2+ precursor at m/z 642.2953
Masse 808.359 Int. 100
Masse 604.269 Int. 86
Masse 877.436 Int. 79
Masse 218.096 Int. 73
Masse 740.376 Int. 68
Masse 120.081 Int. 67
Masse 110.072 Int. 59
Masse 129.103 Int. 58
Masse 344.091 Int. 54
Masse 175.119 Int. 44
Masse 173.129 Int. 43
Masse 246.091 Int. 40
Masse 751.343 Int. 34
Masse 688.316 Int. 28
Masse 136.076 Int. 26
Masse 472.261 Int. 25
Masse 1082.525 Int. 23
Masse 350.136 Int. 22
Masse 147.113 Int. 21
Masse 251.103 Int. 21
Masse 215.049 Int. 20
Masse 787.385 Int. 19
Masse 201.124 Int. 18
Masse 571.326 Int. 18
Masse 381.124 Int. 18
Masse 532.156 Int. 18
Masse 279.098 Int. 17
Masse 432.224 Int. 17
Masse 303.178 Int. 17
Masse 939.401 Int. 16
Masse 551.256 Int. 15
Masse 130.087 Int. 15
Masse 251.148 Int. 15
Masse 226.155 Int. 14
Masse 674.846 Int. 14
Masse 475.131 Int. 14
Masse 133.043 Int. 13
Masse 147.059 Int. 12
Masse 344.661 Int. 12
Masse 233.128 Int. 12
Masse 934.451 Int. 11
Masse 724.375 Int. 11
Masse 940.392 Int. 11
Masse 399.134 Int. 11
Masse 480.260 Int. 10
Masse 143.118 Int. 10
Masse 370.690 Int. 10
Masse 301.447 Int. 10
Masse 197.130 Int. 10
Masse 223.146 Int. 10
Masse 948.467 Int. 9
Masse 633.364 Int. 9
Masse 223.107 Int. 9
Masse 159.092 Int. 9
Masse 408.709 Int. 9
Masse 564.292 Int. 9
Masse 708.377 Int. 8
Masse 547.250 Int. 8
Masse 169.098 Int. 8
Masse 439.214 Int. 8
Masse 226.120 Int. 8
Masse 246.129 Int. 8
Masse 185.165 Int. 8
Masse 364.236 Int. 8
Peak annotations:
| m/z | ion |
|---|---|
| 175.12 | y1 +R |
| 551.26 | y4 +FND |
| 688.32 | y5 +H |
| 344.66 | y5++ |
| 787.39 | y6 +V |
| 934.45 | y7 +F |
| 279.10 | b2 +DY |
| 350.14 | b3 +A |
| 251.10 | a2 |
| 110.07 | imm. H |
| 120.08 | imm. F |
| 136.08 | imm. Y |
Top candidate: DYAFVHFNDR
Confidence: 99%
Chemical formula: C59H78N16O17 | Calculated mass: 1282.5731 Da | Error: +2.3 ppm | Backbone bonds with an ion: 6 of 9 | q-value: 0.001 | Protein match: Heterogeneous nuclear ribonucleoprotein Q (syncrip, Q6NUZ3) | Location: 372-381 | Species: Danio rerio | Residues whose order the peaks leave open: D1-Y2, F7-D9

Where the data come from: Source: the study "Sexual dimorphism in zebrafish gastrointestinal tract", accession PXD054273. The analysed material came from Danio rerio. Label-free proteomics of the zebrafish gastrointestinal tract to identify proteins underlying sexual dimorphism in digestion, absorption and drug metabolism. Conditions of this sample: material: gastrointestinal tract. Protein cleavage by trypsin. The instrument in this experiment was Q Exactive HF; ions were fragmented by HCD.